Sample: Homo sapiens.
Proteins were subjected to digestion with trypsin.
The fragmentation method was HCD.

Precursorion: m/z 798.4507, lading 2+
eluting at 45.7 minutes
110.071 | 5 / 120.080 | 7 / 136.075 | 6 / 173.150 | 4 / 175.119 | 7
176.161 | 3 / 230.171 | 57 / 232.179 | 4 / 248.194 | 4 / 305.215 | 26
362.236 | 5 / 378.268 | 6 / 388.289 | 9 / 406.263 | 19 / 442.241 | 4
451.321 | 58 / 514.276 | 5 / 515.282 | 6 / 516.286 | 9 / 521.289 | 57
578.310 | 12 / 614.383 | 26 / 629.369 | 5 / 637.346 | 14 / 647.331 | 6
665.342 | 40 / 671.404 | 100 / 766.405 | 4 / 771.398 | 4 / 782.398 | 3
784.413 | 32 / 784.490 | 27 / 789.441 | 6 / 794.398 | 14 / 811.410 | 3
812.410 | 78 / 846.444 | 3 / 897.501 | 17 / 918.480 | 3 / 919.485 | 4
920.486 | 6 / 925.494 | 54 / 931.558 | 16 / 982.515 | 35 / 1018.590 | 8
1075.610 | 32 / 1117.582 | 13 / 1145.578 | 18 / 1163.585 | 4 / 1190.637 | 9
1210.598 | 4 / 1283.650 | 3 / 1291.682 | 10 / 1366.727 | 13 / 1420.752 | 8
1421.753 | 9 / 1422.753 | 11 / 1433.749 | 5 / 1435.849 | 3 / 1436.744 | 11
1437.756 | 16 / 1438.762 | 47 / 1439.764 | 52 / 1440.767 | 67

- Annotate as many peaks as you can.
  y1 +K[TMTpro] (451.321), y2 +Y (614.383), y3 +G (671.404), y4 +I (784.490), y5 +F (931.558), y6 +S (1018.590), y7 +G (1075.610), y8 +D (1190.637), b1 +[TMTpro]-T (406.263), b2 +D (521.289), b3 +G (578.310), b4 +S (665.342), b5 +F (812.410), b6 +I (925.494), b7 +G (982.515), b8 +Y (1145.578), b4-H2O (647.331), b5-H2O (794.398), a1 (378.268), a4 (637.346), a5 (784.413), a6 (897.501), a8 (1117.582), prec-H2O(2+) (789.441), immonium F (120.080), immonium Y (136.075), cleaved tag (305.215)

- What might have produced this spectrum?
  1. [TMTpro]-TDGSFIGYK[TMTpro]	very high